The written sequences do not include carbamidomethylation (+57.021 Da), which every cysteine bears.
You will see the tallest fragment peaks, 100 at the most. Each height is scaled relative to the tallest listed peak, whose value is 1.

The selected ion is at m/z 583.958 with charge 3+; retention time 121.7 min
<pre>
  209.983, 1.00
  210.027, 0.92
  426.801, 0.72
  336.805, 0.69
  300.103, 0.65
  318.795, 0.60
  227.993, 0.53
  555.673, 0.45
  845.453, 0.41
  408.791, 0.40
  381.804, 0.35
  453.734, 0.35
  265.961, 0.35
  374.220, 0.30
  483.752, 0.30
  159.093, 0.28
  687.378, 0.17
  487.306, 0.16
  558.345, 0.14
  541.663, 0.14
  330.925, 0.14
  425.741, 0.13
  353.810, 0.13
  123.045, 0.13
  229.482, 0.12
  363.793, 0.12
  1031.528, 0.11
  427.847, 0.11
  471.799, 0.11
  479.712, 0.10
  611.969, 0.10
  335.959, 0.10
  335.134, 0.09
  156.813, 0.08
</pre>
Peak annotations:
  374.22 y3 +AQR
  487.31 y4 +I
  558.35 y5 +A
  687.38 y6 +E
  845.45 y8 +GT
  1031.53 y9 +W
  159.09 imm. W
Potential peptides:
1. LDTGNFAWGTEAIAQR, probable
Mods: none
Theoretical neutral mass: 1748.8482 Da
Intensity explained: 15%
Observed mass: 1748.852 Da
Residues whose order the peaks leave open: L1-A7, G9-T10, A14-R16

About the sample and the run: Species in the dataset: Leishmania tarentolae and Trypanosoma cruzi strain CL Brener. Peptides were generated by digestion with trypsin. Acquired on Q Exactive.